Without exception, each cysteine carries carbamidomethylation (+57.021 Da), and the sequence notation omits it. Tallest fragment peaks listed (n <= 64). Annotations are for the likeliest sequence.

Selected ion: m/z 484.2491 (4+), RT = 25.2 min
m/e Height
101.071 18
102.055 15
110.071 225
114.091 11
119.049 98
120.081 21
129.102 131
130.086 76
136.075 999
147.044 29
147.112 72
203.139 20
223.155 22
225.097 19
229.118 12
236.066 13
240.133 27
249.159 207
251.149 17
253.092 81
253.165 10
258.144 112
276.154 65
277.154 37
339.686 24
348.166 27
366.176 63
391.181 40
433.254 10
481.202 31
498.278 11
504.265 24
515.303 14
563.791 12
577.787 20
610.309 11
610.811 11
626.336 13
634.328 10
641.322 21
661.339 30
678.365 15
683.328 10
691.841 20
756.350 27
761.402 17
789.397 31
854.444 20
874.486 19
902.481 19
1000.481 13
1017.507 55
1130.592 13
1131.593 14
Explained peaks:
101.071,Imm-Q
102.055,Imm-E
110.071,Imm-H
129.102,y1-H2O
130.086,y1-NH3
136.075,Imm-Y
147.112,y1
223.155,int. HI-CO
225.097,int. DH-CO
229.118,int. ID
249.159,a2
251.149,int. HI
253.092,int. DH
258.144,y2-H2O
276.154,y2
277.154,b2
366.176,int. IDH
391.181,y3
433.254,int. YLR
481.202,int. DHID
498.278,int. LRNN
504.265,y4
641.322,y5
756.350,y6
Proposed peptide: YLYLRNNQIDHIDEK [secure]
Mods: none
Formula: C86H132N24O27
Mass error: -1.1 ppm
Intensity explained: 78%
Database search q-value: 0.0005
Residues whose order the peaks leave open: Y1-L2, Y3-I9

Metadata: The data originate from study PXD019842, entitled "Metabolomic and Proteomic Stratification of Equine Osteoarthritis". Sample from Equus caballus. Synovial fluid treated with hyaluronidase and filtered; native or ProteoMiner-depleted; trypsin (plus Lys-C for depleted) digestion; nanoLC Q Exactive, 60, 90 or 120 min gradients. Protease: trypsin. The data come from Q Exactive.